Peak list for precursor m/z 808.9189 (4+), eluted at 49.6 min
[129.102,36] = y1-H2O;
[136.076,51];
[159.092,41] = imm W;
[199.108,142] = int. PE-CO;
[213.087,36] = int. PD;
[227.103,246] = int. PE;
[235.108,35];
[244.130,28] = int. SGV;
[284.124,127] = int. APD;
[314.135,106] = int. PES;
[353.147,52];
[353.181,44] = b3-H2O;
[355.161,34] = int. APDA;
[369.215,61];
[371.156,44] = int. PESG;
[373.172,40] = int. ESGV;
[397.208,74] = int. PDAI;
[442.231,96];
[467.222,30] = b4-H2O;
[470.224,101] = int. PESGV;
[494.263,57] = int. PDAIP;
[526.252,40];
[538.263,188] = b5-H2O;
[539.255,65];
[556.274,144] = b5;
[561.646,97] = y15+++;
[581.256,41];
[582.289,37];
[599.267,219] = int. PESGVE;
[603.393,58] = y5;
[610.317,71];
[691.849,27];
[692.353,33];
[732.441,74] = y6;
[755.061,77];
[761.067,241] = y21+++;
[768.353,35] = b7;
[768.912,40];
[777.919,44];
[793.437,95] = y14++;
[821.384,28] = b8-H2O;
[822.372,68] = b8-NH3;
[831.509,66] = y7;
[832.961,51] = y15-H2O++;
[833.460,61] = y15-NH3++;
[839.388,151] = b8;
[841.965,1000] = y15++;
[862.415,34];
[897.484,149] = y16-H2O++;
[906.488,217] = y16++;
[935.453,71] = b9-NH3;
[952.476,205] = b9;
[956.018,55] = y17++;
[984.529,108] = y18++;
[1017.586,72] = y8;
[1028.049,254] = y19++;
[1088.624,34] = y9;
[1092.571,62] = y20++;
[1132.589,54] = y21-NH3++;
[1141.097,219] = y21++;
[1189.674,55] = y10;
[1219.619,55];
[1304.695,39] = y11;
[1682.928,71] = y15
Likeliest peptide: ELQNAPDAIPESGVEPPALDTAWVEATRKK
Confidence: 99%
Modifications: none
Formula: C142H226N38O48
Theoretical neutral mass: 3231.6412 Da
Cleavages seen: 18 of 29
Precursor neutral mass: 3231.646 Da
Order taken from the database: E1-A5, P6-D7, P17-L19, A26-K30

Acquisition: Species: Homo sapiens. Proteolytic enzyme: trypsin. Fragmentation mode: HCD.